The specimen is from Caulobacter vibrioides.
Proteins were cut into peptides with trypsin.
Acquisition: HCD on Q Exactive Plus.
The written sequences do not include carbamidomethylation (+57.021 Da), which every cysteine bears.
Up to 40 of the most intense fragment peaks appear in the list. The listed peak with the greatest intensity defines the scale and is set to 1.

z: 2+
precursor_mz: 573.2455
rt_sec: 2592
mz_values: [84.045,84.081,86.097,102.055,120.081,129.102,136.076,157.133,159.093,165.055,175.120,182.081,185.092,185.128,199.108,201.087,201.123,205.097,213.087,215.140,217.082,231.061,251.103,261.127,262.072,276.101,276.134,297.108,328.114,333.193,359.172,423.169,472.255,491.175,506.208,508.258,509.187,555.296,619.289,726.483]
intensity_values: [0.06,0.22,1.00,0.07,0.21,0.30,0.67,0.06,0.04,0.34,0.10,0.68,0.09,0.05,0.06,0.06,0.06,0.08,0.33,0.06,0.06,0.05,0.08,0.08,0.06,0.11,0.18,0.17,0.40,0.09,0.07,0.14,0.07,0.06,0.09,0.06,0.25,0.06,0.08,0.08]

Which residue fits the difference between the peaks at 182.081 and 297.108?
The observed gap, 115.027, agrees with the residue mass of aspartate (D), 115.027.

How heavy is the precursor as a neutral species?
Evaluating 2 × (m/z − 1.00728) gives 1144.476 Da.

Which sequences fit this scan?
FGAM[Oxidation]LTPDDY
Assignment confidence: 0.99

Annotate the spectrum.
86.10 L/I immonium, 120.08 F immonium, 136.08 Y immonium, 182.08 y1, 185.09 internal PD-CO, 199.11 internal TP, 205.10 b2, 213.09 internal PD, 215.14 internal LT, 231.06 internal DD, 261.13 internal M[Oxidation]L, 276.10 internal GAM[Oxidation], 276.13 b3, 297.11 y2, 328.11 internal PDD, 359.17 b4-CH4SO, 423.17 b4, 472.26 b5-CH4SO, 491.18 y4-H2O, 509.19 y4, 619.29 b6-H2O

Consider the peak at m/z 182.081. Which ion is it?
The signal at m/z 182.081 is annotated y1: the last residue (Y), charge 1+.